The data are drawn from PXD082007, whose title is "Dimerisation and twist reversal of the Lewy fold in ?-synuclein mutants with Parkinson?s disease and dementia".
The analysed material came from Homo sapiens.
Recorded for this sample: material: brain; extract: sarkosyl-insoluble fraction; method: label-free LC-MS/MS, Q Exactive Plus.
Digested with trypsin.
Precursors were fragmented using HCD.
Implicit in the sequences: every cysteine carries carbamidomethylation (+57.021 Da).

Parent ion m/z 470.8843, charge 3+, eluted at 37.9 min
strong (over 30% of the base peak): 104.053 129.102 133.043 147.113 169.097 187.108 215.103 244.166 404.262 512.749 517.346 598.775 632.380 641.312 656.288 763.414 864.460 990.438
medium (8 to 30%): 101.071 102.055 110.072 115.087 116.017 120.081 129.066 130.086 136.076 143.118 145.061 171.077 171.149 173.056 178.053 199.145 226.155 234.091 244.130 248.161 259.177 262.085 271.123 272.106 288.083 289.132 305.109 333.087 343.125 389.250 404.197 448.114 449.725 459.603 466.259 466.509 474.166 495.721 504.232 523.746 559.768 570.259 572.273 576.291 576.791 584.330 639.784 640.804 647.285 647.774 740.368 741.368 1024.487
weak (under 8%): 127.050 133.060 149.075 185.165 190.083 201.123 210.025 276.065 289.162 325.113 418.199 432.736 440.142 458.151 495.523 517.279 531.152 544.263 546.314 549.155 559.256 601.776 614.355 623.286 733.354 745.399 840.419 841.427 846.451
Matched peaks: {"104.053": "M immonium", "129.102": "y1-H2O", "130.086": "y1-NH3", "133.043": "C(cam) immonium", "145.061": "int DG-CO", "147.113": "y1", "173.056": "int DG", "187.108": "a2", "215.103": "b2", "234.091": "int CT-CO", "244.130": "a3", "248.161": "y2", "259.177": "y4++", "262.085": "int CT", "276.065": "int DC", "288.083": "int DGD", "333.087": "int GDC", "404.262": "y3", "432.736": "y7++", "448.114": "int DGDC", "504.232": "y8-NH3++", "512.749": "y8++", "517.346": "y4", "570.259": "y9++", "598.775": "y10++", "632.380": "y5", "647.285": "y11-H2O++", "647.774": "y11-NH3++", "656.288": "y11++", "745.399": "y6-H2O", "763.414": "y6", "846.451": "y7-H2O", "864.460": "y7", "1024.487": "y8"}
Peptide call: VDGDCTMDIRTK [99%]
Modified residues: only the fixed ones
Theoretical neutral mass: 1409.6279 Da
Error: +2.2 ppm
Explained intensity: 58%
Backbone bonds with an ion: 11 of 11
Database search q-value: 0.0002
Taxon: Homo sapiens
Precursor neutral mass: 1409.631 Da
Peptide ends: one end was not made by the enzyme
Residues the ladder does not order: none